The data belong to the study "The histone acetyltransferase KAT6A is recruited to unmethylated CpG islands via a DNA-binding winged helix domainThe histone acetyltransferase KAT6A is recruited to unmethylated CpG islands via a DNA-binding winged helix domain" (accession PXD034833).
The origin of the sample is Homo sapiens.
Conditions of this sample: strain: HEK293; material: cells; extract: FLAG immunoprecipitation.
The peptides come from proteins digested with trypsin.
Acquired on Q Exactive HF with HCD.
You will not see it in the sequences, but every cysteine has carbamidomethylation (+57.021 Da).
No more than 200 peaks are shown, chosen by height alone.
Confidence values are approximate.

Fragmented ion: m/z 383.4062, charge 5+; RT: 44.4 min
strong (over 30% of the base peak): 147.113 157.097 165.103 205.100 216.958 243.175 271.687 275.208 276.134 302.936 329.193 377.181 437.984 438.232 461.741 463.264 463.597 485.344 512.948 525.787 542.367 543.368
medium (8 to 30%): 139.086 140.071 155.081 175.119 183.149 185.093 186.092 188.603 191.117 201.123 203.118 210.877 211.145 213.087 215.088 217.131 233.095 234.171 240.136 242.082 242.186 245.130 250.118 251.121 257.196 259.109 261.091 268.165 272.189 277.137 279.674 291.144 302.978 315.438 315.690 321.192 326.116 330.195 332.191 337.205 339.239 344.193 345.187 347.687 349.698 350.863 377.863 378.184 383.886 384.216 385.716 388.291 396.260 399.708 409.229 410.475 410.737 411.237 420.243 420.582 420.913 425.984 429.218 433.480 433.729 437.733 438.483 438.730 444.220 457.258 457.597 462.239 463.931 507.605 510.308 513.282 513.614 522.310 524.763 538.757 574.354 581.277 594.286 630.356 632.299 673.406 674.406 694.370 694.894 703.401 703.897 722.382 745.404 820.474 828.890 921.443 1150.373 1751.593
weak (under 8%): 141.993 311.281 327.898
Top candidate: FQTMEEKKAFMGPLKK, 0.99
Formula: C87H141N21O23S2 | Precursor mass error: -0.2 ppm | Share of listed intensity explained: 32% | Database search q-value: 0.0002 | Source protein: Large ribosomal subunit protein uL3 (RPL3, P39023) | Taxon: Homo sapiens | Neutral mass: 1911.995 Da | Order not fixed by the main ion series: F1-Q2, K8-A9
Identified fragments:
* 542.37 = y5
* 276.13 = b2
* 275.21 = y2
* 485.34 = y4
* 377.18 = b3
* 147.11 = y1
* 243.18 = y4++
* 512.95 = y13+++
* 271.69 = y5++
* 543.37 = y5 iso1
* 388.29 = y3
* 513.61 = y13+++ iso2
* 513.28 = y13+++ iso1
* 673.41 = y6
* 510.31 = y9++
* 574.35 = y10++
* 268.17 = int. GPL
* 259.11 = b2-NH3
* 337.21 = y6++
* 396.26 = int. GPLK
* 277.14 = b2 iso1
* 703.40 = y12++
* 538.76 = b9-NH3++
* 410.74 = y7++
* 257.20 = y2-H2O
* 674.41 = y6 iso1
* 339.24 = int. PLK
* 630.36 = y11-NH3++
* 820.47 = y7
* 378.18 = b3 iso1
* 703.90 = y12++ iso1
* 272.19 = y5++ iso1